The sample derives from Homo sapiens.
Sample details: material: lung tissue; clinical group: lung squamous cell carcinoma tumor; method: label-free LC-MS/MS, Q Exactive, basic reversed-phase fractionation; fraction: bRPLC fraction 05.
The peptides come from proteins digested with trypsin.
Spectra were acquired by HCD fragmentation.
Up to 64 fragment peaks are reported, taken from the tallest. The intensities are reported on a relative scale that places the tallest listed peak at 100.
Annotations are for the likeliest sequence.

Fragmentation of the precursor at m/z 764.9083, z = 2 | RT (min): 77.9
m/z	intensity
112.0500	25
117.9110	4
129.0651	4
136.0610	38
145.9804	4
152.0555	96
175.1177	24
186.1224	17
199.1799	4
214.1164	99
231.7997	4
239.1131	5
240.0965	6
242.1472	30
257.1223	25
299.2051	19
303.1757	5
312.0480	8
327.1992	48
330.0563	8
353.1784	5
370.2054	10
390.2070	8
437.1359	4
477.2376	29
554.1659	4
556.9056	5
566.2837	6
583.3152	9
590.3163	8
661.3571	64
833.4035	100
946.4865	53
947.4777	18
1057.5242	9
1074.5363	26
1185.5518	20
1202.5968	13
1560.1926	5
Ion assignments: y1 = 175.1177; a2 = 186.1224; b2 = 214.1164; int LQ = 242.1472; int QQ = 257.1223; a3 = 299.2051; y2 = 303.1757; b3 = 327.1992; int LQQ = 370.2054; y3 = 390.2070; y4 = 477.2376; b5-NH3 = 566.2837; b5 = 583.3152; y5 = 590.3163; y6 = 661.3571; y8 = 833.4035; y9 = 946.4865; y10-NH3 = 1057.5242; y10 = 1074.5363; y11 = 1202.5968
Likeliest peptide: (+43.01)-GLLQQIGDALSSQR
Estimated confidence: secure, 99%
Modified residues: carbamylation on the N-terminus
Elemental formula: C63H109N21O23
Error: +1.0 ppm
Matched intensity: 69%
Source protein: Alpha-1,3-mannosyl-glycoprotein 2-beta-N-acetylglucosaminyltransferase (MGAT1, P26572)
Protein's organism: Homo sapiens
Precursor neutral mass: 1527.802 Da